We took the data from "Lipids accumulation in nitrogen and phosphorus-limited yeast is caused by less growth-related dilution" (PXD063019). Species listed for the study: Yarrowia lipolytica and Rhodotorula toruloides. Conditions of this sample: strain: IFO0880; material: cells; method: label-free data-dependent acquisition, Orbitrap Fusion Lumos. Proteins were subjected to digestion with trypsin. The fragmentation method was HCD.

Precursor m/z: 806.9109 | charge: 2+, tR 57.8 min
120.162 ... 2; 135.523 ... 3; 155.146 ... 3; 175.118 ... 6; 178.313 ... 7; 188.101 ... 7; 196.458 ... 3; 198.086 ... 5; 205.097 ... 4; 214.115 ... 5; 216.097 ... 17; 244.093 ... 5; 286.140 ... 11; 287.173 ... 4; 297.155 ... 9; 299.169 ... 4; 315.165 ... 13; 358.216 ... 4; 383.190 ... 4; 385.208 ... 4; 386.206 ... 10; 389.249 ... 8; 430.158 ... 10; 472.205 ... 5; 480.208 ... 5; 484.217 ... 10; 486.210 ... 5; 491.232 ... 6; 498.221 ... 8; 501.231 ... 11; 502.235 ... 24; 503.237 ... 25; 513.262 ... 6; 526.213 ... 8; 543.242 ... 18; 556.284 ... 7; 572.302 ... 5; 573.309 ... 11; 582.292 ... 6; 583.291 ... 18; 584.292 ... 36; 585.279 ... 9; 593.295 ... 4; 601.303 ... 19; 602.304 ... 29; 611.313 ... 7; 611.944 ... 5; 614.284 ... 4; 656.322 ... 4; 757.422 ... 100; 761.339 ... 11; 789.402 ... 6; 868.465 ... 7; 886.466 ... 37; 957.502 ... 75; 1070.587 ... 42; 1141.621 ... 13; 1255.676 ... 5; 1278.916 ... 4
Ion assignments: 175.118: y1+ +R, 389.249: y3+ +TL, 757.422: y7+, 886.466: y8+ +E, 957.502: y9+ +A, 1070.587: y10+ +L, 1141.621: y11+ +A, 1255.676: y12+ +N, 472.205: b4+, 543.242: b5+ +A, 656.322: b6+ +L, 526.213: b5-NH3+, 216.097: internal EN-CO, 244.093: internal EN, 383.190: internal EPGV, 385.208: internal ALAE, 430.158: internal DENA
Best candidate: LDENALAEPGVDTLR, high
Modifications: none | Molecular formula: C68H113N19O26 | Measured neutral mass: 1611.807 Da | Residues whose order the peaks leave open: L1-E3, P9-D12, T13-L14